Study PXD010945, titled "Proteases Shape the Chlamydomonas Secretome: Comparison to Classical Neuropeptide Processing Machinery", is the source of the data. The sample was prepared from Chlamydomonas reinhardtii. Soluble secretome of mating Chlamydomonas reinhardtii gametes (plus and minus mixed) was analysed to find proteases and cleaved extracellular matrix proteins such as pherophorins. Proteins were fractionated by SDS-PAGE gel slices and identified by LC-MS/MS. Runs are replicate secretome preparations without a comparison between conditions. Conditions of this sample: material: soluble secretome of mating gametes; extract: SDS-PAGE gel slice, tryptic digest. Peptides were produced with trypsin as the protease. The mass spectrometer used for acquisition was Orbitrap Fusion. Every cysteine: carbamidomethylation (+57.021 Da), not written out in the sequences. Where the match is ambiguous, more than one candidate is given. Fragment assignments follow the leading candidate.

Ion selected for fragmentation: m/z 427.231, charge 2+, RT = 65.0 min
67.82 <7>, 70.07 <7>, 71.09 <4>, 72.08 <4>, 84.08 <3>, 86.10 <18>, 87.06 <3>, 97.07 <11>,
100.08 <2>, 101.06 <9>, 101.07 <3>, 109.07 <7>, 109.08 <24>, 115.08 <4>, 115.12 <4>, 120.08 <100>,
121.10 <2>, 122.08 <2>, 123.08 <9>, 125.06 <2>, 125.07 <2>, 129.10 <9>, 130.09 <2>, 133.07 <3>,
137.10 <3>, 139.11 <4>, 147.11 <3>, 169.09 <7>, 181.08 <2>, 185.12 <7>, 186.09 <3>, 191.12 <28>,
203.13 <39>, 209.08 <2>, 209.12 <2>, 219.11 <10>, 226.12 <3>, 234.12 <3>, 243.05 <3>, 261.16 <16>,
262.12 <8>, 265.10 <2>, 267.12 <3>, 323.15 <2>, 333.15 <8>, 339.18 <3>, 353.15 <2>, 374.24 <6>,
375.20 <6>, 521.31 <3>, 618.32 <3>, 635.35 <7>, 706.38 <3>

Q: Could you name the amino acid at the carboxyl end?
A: K, that is, lysine.

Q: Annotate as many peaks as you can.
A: 147.11 [y1]; 261.16 [y2]; 374.24 [y3]; 521.31 [y4]; 635.35 [y5]; 706.38 [y6]; 219.11 [b2]; 333.15 [b3]; 129.10 [y1-H2O]; 130.09 [y1-NH3]; 618.32 [y5-NH3]; 191.12 [a2]; 186.09 [AN internal]; 234.12 [NF-CO internal]; 262.12 [NF internal]; 375.20 [NFI internal]; 84.08 [imm K-NH3]; 86.10 [imm L/I]; 87.06 [imm N]; 120.08 [imm F]

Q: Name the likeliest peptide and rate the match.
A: FANFINK
P(correct): 99%